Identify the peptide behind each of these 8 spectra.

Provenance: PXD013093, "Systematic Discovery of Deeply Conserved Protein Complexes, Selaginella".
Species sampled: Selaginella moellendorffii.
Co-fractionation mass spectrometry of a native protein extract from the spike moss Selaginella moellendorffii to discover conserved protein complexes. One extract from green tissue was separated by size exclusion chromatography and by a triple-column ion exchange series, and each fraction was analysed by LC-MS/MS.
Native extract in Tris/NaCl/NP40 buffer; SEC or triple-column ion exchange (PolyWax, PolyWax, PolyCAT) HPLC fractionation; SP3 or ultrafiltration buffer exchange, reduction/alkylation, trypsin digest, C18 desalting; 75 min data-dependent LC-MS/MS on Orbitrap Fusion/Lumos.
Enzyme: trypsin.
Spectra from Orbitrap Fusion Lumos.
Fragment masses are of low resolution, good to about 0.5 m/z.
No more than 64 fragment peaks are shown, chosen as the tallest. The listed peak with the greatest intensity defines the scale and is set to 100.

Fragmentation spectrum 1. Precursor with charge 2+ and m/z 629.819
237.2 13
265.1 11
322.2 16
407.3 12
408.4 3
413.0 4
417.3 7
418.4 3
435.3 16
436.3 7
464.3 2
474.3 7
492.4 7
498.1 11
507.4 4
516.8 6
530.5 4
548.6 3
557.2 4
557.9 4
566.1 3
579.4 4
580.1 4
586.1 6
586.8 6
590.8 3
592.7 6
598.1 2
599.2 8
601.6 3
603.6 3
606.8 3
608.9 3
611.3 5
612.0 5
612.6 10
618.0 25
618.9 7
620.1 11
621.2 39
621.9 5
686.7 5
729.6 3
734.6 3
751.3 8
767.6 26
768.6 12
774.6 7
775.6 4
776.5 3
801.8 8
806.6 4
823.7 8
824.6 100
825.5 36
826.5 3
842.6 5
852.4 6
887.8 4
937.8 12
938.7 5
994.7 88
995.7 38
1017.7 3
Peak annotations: 507.4 -> y_5, 767.6 -> y_7 +PY, 824.6 -> y_8 +G, 937.8 -> y_9 +L, 994.7 -> y_10 +G, 498.1 -> y_10++, 265.1 -> b_2 +TY, 322.2 -> b_3 +G, 435.3 -> b_4 +L, 492.4 -> b_5 +G, 823.7 -> b_8 +PYA, 417.3 -> b_4-H2O, 474.3 -> b_5-H2O, 734.6 -> b_7-H2O, 237.2 -> a_2, 407.3 -> a_4, 464.3 -> a_5, 621.2 -> prec-H2O++, 768.6 -> y_7 13C, 825.5 -> y_8 13C, 938.7 -> y_9 13C, 995.7 -> y_10 13C
Candidate: TYGLGPYATSTK
Estimated probability: 99%
Formula: C57H87N13O19
Calculated mass: 1257.6241 Da
Share of listed intensity explained: 68%

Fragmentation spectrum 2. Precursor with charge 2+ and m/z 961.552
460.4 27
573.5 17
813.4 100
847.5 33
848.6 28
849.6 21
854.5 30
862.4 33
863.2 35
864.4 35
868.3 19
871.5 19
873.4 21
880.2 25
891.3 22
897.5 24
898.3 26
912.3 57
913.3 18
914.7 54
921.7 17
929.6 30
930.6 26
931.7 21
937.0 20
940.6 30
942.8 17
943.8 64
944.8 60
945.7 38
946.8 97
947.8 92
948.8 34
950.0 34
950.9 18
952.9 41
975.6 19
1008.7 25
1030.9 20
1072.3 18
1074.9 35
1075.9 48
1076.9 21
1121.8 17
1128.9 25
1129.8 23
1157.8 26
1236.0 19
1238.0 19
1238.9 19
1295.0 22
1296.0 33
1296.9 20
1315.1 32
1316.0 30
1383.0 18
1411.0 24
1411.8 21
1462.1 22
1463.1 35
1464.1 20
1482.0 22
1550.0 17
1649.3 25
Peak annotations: 914.7 -> y_8, 1315.1 -> y_12, 813.4 -> y_15++ +PNV, 912.3 -> y_17++ +PT, 1008.7 -> b_10, 1121.8 -> b_11 +L, 897.5 -> y_8-NH3, 952.9 -> prec-H2O++, 1316.0 -> y_12 13C
Candidate: VPTPNVSVVDLVVNVDKK
Estimated probability: 90%
Formula: C86H148N22O27
Calculated mass: 1921.0884 Da
Share of listed intensity explained: 19%

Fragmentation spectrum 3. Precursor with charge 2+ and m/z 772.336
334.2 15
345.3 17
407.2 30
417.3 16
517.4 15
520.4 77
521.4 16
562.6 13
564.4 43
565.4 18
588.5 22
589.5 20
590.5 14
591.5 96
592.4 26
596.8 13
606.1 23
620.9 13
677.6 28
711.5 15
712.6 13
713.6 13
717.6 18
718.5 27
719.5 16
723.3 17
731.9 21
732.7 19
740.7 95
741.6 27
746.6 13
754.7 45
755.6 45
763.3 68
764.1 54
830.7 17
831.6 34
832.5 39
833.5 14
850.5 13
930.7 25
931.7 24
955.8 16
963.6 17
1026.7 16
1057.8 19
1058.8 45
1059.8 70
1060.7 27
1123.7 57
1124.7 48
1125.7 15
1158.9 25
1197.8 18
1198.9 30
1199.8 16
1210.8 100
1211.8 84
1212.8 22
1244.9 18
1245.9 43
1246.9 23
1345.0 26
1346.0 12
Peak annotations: 417.3 -> y_3 +QNR, 564.4 -> y_4 +F, 677.6 -> y_5 +I, 1026.7 -> y_8 +M[+15.9949]SD, 1123.7 -> y_9 +P, 562.6 -> y_9++, 1210.8 -> y_10 +S, 606.1 -> y_10++, 334.2 -> b_2 +WM[+15.9949], 763.3 -> prec-H2O++, 565.4 -> y_4 13C, 1124.7 -> y_9 13C, 1211.8 -> y_10 13C
Candidate: WM[+15.9949]SPM[+15.9949]SDIFQNR
Estimated probability: 98%
Formula: C66H98N18O21S2
Calculated mass: 1542.6595 Da
Share of listed intensity explained: 27%

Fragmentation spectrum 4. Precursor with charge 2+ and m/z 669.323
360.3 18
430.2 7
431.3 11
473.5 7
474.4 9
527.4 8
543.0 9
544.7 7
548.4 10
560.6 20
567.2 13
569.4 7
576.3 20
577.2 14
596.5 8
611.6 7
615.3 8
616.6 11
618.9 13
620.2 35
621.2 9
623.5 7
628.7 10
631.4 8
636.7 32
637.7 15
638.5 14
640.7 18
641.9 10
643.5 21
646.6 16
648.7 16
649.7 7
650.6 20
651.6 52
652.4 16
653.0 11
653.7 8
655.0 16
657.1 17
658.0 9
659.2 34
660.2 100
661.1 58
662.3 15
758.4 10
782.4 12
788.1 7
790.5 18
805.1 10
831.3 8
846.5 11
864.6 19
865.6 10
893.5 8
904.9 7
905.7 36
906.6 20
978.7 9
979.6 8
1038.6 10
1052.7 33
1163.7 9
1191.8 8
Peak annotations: 360.3 -> y_3 +GQR, 473.5 -> y_4 +L, 560.6 -> y_5 +S, 790.5 -> y_7 +ET, 905.7 -> y_8 +D, 1052.7 -> y_9 +M[+15.9949], 620.2 -> y_11++ +SV, 548.4 -> b_5, 978.7 -> b_9, 1163.7 -> b_11 +GQ, 643.5 -> y_6-H2O, 660.2 -> prec-H2O++, 906.6 -> y_8 13C
Candidate: VSVM[+15.9949]DETSLGQR
Estimated probability: 99%
Formula: C53H92N16O22S
Calculated mass: 1336.6293 Da
Share of listed intensity explained: 33%

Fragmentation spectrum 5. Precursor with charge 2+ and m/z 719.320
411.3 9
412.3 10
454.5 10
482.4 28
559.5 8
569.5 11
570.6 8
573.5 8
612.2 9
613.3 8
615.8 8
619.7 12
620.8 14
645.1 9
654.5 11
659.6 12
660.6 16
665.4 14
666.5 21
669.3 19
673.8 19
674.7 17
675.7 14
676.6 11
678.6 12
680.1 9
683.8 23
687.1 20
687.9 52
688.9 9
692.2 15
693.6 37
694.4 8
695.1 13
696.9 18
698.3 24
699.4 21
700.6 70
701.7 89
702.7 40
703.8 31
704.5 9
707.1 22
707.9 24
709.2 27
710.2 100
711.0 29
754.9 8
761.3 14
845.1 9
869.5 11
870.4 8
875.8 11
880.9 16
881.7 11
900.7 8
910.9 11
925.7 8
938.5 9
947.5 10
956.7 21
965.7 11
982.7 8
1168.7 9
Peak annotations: 482.4 -> y_4, 569.5 -> y_5 +S, 698.3 -> y_6 +E, 612.2 -> b_5, 869.5 -> b_7 +QE, 938.5 -> b_8-H2O, 710.2 -> prec-H2O++, 870.4 -> b_7 13C
Candidate: FM[+15.9949]DSDQESPPIR
Estimated probability: 90%
Formula: C60H92N16O23S
Calculated mass: 1436.6242 Da
Share of listed intensity explained: 17%

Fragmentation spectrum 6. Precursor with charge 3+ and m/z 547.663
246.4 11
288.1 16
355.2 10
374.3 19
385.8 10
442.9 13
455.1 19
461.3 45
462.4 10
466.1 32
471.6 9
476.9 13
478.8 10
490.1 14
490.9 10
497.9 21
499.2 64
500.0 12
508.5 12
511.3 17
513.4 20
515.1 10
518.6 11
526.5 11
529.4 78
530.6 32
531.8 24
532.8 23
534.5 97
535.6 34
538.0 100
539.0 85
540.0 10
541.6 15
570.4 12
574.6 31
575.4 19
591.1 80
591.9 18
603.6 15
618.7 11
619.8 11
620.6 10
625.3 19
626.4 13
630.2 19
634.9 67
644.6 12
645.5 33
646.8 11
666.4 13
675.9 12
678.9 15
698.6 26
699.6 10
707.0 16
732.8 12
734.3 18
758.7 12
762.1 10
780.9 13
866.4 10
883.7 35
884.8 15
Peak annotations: 246.4 -> y_2 +AR, 374.3 -> y_3 +Q, 461.3 -> y_4 +S, 574.6 -> y_5 +L, 645.5 -> y_6 +A, 758.7 -> y_7 +L, 355.2 -> b_4, 570.4 -> b_6 +QS, 385.8 -> b_8++ +SL, 883.7 -> b_9 +L, 499.2 -> b_10++ +L, 534.5 -> b_11++ +A, 591.1 -> b_12++ +L, 698.6 -> b_14++ +SQ, 734.3 -> b_15++ +A, 462.4 -> y_4 13C, 884.8 -> b_9 13C
Candidate: IAAVQSSLLLALSQAR
Estimated probability: 99%
Formula: C72H129N21O22
Calculated mass: 1639.9621 Da
Share of listed intensity explained: 35%

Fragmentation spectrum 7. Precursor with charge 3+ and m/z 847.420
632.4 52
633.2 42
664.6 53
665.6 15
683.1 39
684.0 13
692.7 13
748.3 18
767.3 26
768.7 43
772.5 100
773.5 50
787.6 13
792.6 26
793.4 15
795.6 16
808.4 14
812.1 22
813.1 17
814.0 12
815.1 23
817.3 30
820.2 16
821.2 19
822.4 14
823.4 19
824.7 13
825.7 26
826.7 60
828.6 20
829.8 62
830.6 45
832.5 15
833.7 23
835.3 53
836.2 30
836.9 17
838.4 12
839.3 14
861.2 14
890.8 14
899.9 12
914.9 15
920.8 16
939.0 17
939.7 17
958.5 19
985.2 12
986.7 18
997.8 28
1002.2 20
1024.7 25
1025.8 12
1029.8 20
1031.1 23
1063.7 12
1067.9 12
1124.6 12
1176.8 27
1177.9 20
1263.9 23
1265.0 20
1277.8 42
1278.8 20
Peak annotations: 664.6 -> y_6, 792.6 -> y_7 +Q, 920.8 -> y_8 +Q, 1067.9 -> y_9 +F, 1263.9 -> y_11 +PV, 632.4 -> y_11++, 683.1 -> y_12++ +T, 1063.7 -> b_10, 1176.8 -> b_11 +L, 1277.8 -> b_12 +T, 665.6 -> y_6 13C, 793.4 -> y_7 13C, 1177.9 -> b_11 13C, 1265.0 -> y_11 13C, 1278.8 -> b_12 13C
Candidate: NATNFSLEDALTPVFQQPSFASR
Estimated probability: 90%
Formula: C113H170N30O37
Calculated mass: 2539.2343 Da
Share of listed intensity explained: 25%

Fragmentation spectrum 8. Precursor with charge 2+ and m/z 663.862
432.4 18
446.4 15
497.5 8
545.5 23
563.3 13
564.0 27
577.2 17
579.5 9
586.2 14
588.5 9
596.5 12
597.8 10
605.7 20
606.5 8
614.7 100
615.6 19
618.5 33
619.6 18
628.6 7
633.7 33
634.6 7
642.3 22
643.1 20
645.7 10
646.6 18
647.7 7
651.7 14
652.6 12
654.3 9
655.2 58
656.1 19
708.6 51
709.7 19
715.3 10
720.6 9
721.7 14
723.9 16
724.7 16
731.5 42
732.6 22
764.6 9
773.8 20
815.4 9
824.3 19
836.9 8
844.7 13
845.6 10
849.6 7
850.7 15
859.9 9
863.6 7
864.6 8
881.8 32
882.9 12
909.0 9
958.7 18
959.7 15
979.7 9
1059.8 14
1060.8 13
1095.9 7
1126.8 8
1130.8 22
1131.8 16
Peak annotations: 432.4 -> y_4, 618.5 -> y_5 +W, 731.5 -> y_6 +L, 844.7 -> y_7 +I, 958.7 -> y_8 +N, 1059.8 -> y_9 +T, 1130.8 -> y_10 +A, 614.7 -> y_11++ +P, 596.5 -> b_6, 1095.9 -> b_10, 579.5 -> b_6-NH3, 655.2 -> prec-H2O++, 619.6 -> y_5 13C, 732.6 -> y_6 13C, 1131.8 -> y_10 13C
Candidate: VPATNILWAEGR
Estimated probability: 99%
Formula: C60H95N17O17
Calculated mass: 1325.7092 Da
Share of listed intensity explained: 36%